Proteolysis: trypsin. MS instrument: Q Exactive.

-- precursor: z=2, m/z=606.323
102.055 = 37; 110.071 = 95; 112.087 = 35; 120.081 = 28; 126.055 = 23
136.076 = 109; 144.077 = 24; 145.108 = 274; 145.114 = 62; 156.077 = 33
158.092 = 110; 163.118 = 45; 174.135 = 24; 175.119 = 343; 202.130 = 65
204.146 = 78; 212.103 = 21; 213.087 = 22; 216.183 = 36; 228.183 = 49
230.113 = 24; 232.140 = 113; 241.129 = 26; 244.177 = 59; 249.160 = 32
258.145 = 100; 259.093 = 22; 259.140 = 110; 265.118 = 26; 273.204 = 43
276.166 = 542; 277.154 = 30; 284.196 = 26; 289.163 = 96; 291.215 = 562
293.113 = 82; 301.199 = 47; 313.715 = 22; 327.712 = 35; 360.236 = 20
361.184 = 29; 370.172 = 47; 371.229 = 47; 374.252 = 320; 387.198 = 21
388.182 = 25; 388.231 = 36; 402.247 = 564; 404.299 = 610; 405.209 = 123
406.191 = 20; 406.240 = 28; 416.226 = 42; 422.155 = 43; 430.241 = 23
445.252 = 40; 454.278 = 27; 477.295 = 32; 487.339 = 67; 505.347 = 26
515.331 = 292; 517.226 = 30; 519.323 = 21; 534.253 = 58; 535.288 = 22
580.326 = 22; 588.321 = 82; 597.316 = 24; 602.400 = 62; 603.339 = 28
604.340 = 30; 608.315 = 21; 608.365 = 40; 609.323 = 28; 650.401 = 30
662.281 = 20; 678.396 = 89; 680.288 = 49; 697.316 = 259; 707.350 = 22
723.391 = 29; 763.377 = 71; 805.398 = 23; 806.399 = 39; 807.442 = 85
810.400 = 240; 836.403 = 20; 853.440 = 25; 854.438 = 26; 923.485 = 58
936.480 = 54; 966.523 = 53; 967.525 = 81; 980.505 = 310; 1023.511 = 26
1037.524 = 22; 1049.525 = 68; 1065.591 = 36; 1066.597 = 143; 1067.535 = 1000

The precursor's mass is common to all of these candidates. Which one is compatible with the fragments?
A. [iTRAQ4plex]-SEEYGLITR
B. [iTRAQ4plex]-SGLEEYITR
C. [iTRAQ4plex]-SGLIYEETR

Answer: C, [iTRAQ4plex]-SGLIYEETR.

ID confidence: 99%
Annotated peaks:
102.055: imm(E)
112.087: imm(R-NH3)
136.076: imm(Y)
145.108: whole tag
158.092: y1-NH3
175.119: y1
204.146: a1
232.140: b1
249.160: int IY-CO
259.093: int EE
259.140: y2-NH3
265.118: int YE-CO
276.166: y2
277.154: int IY
284.196: int GLI
289.163: b2
293.113: int YE
374.252: a3
387.198: y3-H2O
388.182: y3-NH3
402.247: b3
405.209: y3
422.155: int YEE
487.339: a4
515.331: b4
517.226: y4-NH3
534.253: y4
597.316: precursor-H2O++
650.401: a5
678.396: b5
680.288: y5-NH3
697.316: y5
807.442: b6
810.400: y6
923.485: y7
936.480: b7
980.505: y8
1037.524: b8